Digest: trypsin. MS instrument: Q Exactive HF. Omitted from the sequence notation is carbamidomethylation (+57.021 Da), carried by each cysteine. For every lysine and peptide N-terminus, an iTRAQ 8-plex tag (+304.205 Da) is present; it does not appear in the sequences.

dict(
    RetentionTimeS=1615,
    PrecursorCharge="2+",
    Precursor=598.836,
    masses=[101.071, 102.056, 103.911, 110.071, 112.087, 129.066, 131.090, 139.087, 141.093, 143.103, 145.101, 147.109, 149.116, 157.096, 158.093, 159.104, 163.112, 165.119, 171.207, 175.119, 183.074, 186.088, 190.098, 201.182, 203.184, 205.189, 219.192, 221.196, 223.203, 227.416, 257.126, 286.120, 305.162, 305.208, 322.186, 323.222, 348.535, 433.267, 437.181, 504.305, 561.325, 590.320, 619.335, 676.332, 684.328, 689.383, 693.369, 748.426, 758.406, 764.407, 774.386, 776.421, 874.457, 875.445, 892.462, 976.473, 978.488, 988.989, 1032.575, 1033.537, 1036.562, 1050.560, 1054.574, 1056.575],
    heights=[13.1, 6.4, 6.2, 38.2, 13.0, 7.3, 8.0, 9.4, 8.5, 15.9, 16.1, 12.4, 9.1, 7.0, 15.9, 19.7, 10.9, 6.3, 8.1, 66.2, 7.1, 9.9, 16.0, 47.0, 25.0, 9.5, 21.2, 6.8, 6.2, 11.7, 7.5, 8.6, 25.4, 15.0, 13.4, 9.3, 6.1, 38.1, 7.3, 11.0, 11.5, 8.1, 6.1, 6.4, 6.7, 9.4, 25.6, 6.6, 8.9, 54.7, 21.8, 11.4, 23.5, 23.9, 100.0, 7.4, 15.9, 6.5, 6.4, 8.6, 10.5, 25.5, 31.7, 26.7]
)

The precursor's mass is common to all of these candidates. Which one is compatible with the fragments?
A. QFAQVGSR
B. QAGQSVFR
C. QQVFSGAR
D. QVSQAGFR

Option B.

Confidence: 0.99
What each peak is: y1 +R = 175.119, y2 +F = 322.186, y6 = 693.369, y7 +A = 764.407, b1 +Q = 433.267, b2 +A = 504.305, b3 +G = 561.325, b4 +Q = 689.383, b5 +S = 776.421, y1-NH3 = 158.093, y2-NH3 = 305.162, y6-NH3 = 676.332, b5-H2O = 758.406, a5 = 748.426, precursor-NH3++ = 590.320, AGQ internal = 257.126, Q immonium = 101.071, R-NH3 immonium = 112.087